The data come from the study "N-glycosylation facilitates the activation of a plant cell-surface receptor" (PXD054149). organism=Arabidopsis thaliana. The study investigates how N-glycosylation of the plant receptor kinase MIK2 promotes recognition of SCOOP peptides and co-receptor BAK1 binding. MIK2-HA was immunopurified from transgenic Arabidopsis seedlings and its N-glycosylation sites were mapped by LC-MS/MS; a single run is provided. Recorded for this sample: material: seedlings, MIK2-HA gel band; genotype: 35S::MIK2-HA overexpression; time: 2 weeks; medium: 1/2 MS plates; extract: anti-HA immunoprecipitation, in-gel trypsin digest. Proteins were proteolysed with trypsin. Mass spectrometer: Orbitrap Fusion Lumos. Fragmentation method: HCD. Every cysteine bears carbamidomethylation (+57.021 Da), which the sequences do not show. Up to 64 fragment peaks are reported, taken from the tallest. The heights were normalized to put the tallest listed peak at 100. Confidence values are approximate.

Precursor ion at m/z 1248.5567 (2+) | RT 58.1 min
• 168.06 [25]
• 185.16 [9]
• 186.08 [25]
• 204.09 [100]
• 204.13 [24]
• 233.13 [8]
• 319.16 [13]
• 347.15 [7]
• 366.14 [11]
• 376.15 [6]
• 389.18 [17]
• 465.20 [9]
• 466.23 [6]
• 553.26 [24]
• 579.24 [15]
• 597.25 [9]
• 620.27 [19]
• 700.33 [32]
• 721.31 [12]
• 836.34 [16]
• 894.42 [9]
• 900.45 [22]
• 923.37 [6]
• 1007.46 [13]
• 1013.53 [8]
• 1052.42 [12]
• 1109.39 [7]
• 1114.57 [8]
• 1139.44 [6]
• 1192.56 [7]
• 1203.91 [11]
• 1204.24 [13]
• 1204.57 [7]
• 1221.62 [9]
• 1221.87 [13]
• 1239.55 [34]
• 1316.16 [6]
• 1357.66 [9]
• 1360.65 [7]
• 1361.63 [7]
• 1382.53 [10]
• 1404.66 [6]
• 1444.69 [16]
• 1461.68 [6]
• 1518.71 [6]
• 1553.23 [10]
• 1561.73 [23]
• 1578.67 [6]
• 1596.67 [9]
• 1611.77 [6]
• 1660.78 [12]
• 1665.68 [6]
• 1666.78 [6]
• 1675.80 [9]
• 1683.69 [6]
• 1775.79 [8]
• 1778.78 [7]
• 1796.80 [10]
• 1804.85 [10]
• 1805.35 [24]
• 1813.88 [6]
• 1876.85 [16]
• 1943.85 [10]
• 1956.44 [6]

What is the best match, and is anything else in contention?
#1 [Gln->pyro-Glu]-QIEEHTDSESGGETLSIFSFDGK, near certain

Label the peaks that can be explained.
- 204.13: y(2)
- 319.16: y(3)
- 465.20: b(4)-H2O
- 466.23: y(4)
- 553.26: y(5)
- 620.27: b(5)
- 700.33: y(6)
- 721.31: b(6)
- 836.34: b(7)
- 900.45: y(8)
- 923.37: b(8)
- 1007.46: y(19)++
- 1013.53: y(9)
- 1052.42: b(9)
- 1114.57: y(10)
- 1139.44: b(10)
- 1239.55: prec-H2O++
- 1357.66: y(13)
- 1382.53: b(13)
- 1444.69: y(14)
- 1578.67: b(15)-H2O
- 1596.67: b(15)
- 1660.78: y(16)
- 1665.68: b(16)-H2O
- 1683.69: b(16)
- 1775.79: y(17)
- 1778.78: b(17)-H2O
- 1796.80: b(17)
- 1876.85: y(18)
- 1943.85: b(18)

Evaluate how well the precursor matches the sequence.
m/z calculated: 1248.5561. Resulting error: +0.5 ppm.

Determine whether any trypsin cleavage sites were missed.
None present.